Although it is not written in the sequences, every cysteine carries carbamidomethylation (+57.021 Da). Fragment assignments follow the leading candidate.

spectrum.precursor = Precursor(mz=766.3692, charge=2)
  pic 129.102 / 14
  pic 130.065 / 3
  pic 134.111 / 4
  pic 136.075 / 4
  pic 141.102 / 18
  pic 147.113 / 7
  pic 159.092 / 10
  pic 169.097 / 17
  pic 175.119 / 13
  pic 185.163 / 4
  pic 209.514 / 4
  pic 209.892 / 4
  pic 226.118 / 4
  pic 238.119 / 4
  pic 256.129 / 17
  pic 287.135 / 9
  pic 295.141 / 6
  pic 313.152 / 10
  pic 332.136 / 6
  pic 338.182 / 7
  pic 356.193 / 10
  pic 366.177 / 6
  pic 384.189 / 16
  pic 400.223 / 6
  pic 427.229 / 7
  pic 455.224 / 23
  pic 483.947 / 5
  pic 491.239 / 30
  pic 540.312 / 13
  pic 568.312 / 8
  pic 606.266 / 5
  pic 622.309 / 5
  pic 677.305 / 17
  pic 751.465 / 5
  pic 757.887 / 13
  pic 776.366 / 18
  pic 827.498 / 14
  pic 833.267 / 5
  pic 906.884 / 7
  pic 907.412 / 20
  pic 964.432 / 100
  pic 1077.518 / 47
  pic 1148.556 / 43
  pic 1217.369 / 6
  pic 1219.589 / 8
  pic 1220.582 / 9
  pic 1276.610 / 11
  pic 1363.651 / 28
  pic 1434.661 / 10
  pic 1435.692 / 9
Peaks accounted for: y1 at 175.119, y4 at 491.239, y5 at 606.266, y6 at 677.305, y7 at 776.366, y8 at 907.412, y9 at 964.432, y10 at 1077.518, y11 at 1148.556, y12 at 1219.589, y13 at 1276.610, y14 at 1363.651, b2 at 169.097, b3 at 256.129, b4 at 313.152, b5 at 384.189, b6 at 455.224, b7 at 568.312, b3-H2O at 238.119, b4-H2O at 295.141, b5-H2O at 366.177, a2 at 141.102, a5 at 356.193, a6 at 427.229, a7 at 540.312, internal ASGA at 287.135, y12+i at 1220.582
Leading candidate: PASGAALGMVADCGVR [firm, 99%]
Theoretical neutral mass: 1530.7283 Da | Mass error: -2.9 ppm | Bond coverage: 12 of 15 | Measured neutral mass: 1530.724 Da | Specificity: one end was not made by the enzyme

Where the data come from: Sample from Homo sapiens. The sample: material: retinal pigment epithelium, organelle-enriched fraction; clinical group: no AMD (Minnesota Grading System stage 1). Proteolysis was carried out with trypsin. For these measurements the instrument was Orbitrap Fusion Lumos.